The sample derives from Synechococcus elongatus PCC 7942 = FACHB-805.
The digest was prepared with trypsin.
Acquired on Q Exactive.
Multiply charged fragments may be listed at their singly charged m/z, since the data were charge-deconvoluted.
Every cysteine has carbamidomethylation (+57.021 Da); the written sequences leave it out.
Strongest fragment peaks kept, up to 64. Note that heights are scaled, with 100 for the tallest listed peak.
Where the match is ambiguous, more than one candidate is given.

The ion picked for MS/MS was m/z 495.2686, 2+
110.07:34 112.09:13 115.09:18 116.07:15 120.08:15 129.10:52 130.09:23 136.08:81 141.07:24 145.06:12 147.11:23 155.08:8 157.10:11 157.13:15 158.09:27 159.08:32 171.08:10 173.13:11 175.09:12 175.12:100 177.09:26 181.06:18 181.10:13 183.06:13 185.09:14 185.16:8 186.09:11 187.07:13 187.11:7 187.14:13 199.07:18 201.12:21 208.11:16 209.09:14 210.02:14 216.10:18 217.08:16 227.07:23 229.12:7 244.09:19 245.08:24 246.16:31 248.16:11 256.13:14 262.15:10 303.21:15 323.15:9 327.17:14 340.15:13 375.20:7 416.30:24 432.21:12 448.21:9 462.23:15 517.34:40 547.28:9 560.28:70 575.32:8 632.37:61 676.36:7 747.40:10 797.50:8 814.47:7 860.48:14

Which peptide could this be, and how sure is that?
EDLDTLKR (99%)

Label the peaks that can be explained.
y1+ (175.12); y5+ (632.37); y4+ (517.34); y1-NH3+ (158.09); b2+ (245.08); y3+ (416.30); b2-H2O+ (227.07); a2+ (217.08); y2+ (303.21); y7+ (860.48); b3-H2O+ (340.15); imm(R-NH3) (112.09)

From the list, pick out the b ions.
b2.

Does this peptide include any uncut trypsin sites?
Cleavage was missed after K7, for a total of 1.

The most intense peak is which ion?
mz=175.12; ion=y1+; description=the last residue (R), charge 1+

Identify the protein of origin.
Probable porin (Synpcc7942_1464, Q31N75), residues 115 to 122 (not unique: other genes encoding it, 3).